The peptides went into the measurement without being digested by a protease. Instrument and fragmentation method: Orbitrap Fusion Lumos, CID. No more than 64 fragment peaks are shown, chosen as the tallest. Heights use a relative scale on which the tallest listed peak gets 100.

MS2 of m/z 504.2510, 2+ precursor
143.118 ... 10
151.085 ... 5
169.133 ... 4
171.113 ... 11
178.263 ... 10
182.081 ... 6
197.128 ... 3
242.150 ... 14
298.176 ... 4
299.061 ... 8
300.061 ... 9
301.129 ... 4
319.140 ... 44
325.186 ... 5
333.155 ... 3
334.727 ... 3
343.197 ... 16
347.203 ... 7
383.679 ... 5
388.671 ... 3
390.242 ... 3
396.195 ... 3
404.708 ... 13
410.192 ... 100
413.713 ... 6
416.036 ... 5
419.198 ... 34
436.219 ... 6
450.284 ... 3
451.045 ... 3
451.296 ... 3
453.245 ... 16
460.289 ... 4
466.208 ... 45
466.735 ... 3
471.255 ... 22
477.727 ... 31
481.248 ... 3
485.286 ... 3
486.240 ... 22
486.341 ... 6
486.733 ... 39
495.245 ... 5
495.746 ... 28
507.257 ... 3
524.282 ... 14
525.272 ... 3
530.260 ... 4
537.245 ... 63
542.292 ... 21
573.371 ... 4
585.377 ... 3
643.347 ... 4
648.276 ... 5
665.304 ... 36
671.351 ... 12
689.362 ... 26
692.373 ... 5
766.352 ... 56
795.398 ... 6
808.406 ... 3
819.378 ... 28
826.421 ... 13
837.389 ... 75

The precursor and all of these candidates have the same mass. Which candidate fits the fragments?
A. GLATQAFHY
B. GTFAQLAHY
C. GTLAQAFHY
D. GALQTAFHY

A
Looking at matched b and y ions, we get 18 for A, 5 for B, 12 for C and 12 for D.

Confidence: 99%
What each peak is: y1 +Y (182.081), y2 +H (319.140), y3 +F (466.208), y4 +A (537.245), y5 +Q (665.304), y5^2 (333.155), y6 +T (766.352), y6^2 (383.679), y7 +A (837.389), y7^2 (419.198), b2 +GL (171.113), b3 +A (242.150), b4 +T (343.197), b5 +Q (471.255), b6 +A (542.292), b7 +F (689.362), b8 +H (826.421), b8^2 (413.713), y2-H2O (301.129), y5-NH3 (648.276), y7-H2O (819.378), y7-H2O^2 (410.192), y8-H2O^2 (466.735), b4-H2O (325.186), b5-H2O (453.245), b6-H2O (524.282), b6-NH3 (525.272), b7-H2O (671.351), b8-H2O (808.406), b8-H2O^2 (404.708), a2 (143.118), precursor-H2O^2 (495.245)